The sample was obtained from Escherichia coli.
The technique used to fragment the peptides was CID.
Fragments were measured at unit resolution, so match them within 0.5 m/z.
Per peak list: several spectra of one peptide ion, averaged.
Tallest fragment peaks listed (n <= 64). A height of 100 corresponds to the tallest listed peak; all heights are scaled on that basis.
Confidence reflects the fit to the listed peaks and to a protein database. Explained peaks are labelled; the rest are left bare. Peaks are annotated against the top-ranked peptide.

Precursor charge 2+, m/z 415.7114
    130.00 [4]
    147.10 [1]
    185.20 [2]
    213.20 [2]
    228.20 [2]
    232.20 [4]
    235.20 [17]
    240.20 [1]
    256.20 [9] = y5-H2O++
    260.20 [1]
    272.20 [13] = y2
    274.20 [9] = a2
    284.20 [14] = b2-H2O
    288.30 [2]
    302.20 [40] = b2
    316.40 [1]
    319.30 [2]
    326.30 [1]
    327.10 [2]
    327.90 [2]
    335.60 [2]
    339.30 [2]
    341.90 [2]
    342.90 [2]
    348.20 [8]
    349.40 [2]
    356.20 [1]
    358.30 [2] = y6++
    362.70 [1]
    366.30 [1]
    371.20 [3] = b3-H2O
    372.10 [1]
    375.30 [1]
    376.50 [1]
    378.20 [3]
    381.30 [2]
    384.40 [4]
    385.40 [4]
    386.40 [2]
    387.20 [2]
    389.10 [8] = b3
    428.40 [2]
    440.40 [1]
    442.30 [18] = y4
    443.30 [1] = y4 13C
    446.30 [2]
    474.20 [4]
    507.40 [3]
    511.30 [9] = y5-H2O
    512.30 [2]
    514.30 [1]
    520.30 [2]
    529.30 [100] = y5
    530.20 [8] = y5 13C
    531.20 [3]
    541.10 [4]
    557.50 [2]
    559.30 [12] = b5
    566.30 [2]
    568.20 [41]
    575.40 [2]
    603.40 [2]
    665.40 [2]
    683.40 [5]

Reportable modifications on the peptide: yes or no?
Nope.

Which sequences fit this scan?
1) DWSGIPR (confidence 0.99)

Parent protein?
Uncharacterized protein YrbL (yrbL, P64610), residues 59 to 65.

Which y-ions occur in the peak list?
y2, y4, y5 and y6.

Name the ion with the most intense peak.
It is y5 at m/z 529.30: the last 5 residues (SGIPR), charge 1+.

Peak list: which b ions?
b2, b3 and b5.